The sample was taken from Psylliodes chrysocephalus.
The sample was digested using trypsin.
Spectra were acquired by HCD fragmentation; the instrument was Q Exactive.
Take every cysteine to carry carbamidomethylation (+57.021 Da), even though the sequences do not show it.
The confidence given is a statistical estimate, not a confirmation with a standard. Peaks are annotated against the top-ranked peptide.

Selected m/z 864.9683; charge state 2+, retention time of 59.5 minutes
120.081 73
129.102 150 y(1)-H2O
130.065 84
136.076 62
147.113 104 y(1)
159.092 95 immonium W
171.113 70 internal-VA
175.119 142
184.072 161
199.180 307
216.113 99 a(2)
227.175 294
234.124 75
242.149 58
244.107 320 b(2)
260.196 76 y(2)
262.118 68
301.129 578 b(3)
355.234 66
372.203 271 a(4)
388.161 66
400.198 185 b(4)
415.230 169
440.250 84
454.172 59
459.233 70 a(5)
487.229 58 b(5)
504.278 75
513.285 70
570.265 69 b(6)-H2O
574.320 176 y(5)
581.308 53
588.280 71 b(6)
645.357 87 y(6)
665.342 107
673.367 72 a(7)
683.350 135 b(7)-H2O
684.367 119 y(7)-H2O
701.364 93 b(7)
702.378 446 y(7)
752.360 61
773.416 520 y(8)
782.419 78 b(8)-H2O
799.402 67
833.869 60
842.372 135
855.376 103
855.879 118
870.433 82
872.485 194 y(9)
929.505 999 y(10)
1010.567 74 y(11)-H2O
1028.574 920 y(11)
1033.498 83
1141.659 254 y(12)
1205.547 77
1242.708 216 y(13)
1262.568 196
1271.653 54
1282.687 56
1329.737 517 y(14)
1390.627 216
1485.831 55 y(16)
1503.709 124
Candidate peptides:
  GWGVSTIVGVAGAGQEIK - 99%
Modified residues: none | Chemical formula: C77H125N21O24 | Bond coverage: 14 of 17 | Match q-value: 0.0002 | Source protein: S-(hydroxymethyl)glutathione dehydrogenase (PSYICH_LOCUS11903, A0A9P0CZV4) | Measured neutral mass: 1727.922 Da | Order not shown by the fragments: G1-W2, G14-E16